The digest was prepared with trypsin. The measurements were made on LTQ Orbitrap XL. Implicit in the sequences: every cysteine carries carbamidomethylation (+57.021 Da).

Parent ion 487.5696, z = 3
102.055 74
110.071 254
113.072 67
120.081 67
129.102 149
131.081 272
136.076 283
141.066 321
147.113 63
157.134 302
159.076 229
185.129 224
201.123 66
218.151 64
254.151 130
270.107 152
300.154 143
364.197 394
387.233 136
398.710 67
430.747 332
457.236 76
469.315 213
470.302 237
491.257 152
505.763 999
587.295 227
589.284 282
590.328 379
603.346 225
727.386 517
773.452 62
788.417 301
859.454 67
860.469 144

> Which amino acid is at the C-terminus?
R, that is, arginine.

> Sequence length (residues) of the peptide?
Residues: 12.

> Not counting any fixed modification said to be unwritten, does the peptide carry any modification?
Negative.

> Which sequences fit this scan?
* GTEYPWHVQSTR, 99%

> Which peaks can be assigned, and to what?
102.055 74 imm E
110.071 254 imm H
113.072 67 unknown
120.081 67 unknown
129.102 149 unknown
131.081 272 a2
136.076 283 imm Y
141.066 321 b2-H2O
147.113 63 unknown
157.134 302 unknown
159.076 229 b2
185.129 224 unknown
201.123 66 unknown
218.151 64 unknown
254.151 130 unknown
270.107 152 b3-H2O
300.154 143 unknown
364.197 394 y6++
387.233 136 unknown
398.710 67 unknown
430.747 332 unknown
457.236 76 y7++
469.315 213 unknown
470.302 237 unknown
491.257 152 y4
505.763 999 y8++
587.295 227 y9++
589.284 282 unknown
590.328 379 y5
603.346 225 unknown
727.386 517 y6
773.452 62 unknown
788.417 301 unknown
859.454 67 unknown
860.469 144 unknown

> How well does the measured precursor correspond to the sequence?
Against the calculated m/z of 487.5688, the error is +1.7 ppm.